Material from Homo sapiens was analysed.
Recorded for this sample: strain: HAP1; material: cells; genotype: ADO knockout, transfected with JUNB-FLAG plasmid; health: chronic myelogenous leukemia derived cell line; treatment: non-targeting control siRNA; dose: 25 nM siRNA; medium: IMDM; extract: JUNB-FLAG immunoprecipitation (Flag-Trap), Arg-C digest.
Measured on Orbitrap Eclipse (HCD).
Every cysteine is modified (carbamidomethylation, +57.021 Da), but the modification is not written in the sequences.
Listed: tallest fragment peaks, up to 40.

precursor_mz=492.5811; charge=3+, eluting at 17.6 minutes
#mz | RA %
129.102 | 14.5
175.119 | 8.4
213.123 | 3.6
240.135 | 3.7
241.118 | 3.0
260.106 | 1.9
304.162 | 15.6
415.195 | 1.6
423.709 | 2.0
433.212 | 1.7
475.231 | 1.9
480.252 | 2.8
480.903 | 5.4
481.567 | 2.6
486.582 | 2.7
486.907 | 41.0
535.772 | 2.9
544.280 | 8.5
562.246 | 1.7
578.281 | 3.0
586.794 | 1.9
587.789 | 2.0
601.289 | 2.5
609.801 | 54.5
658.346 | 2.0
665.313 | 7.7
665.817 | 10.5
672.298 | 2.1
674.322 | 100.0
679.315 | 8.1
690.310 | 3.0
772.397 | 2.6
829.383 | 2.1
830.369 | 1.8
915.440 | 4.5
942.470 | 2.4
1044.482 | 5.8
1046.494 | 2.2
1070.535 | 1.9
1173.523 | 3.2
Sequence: KEMQLRQEEER, confident, 99%
Calculated monoisotopic mass: 1474.7198 Da
Bonds covered: 10 of 10
Protein's organism: Homo sapiens
Order not fixed by the main ion series: none
Fragment matches: 175.12 = y1 | 240.14 = b2-H2O | 241.12 = b2-NH3 | 260.11 = internal MQ | 304.16 = y2 | 415.20 = y3-H2O | 423.71 = y6²⁺ | 433.21 = y3 | 480.25 = y7²⁺ | 486.58 = prec-H2O³⁺ | 486.91 = prec-NH3³⁺ | 535.77 = y8-NH3²⁺ | 544.28 = y8²⁺ | 562.25 = y4 | 578.28 = b9-NH3²⁺ | 586.79 = b9²⁺ | 601.29 = y9-NH3²⁺ | 609.80 = y9²⁺ | 665.31 = y10-H2O²⁺ | 665.82 = y10-NH3²⁺ | 672.30 = y5-H2O | 674.32 = y10²⁺ | 690.31 = y5 | 829.38 = y6-NH3 | 942.47 = y7-NH3 | 1070.54 = y8-NH3